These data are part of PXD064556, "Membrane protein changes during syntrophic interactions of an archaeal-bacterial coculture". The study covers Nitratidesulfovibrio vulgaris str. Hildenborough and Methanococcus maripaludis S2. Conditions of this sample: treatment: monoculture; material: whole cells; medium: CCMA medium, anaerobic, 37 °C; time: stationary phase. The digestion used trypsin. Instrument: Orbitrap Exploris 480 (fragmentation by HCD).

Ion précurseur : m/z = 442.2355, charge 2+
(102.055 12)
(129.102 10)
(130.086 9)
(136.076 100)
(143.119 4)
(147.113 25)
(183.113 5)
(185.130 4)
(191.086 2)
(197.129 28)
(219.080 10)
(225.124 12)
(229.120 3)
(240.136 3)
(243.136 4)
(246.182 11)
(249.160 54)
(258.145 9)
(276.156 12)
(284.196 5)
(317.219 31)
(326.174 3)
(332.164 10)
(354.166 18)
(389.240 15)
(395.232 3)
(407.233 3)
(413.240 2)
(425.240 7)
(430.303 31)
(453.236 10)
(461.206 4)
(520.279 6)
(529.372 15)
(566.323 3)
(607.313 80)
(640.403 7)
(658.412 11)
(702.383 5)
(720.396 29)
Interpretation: YLSMLEK
Match probability: 99%
Lower-ranked matches: -
Elemental formula: C40H66N8O12S; Precursor mass error: +4.9 ppm; Bond coverage: 6 of 6; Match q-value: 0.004; Source protein: AP endonuclease, family 2 (MMP1549, Q6LX05); Protein's organism: Methanococcus maripaludis; Neutral mass: 882.456 Da; Stretches of unproven order: none
Annotated peaks: 147.113 is y1; 276.156 is y2; 389.240 is y3; 520.279 is y4; 607.313 is y5; 720.396 is y6; 129.102 is y1-H2O; 130.086 is y1-NH3; 258.145 is y2-H2O; 702.383 is y6-H2O; 249.160 is a2; 191.086 is SM-CO internal; 219.080 is SM internal; 225.124 is LE-H2O internal; 243.136 is LE internal; 332.164 is LSM internal; 461.206 is SMLE internal; 102.055 is Imm-E; 136.076 is Imm-Y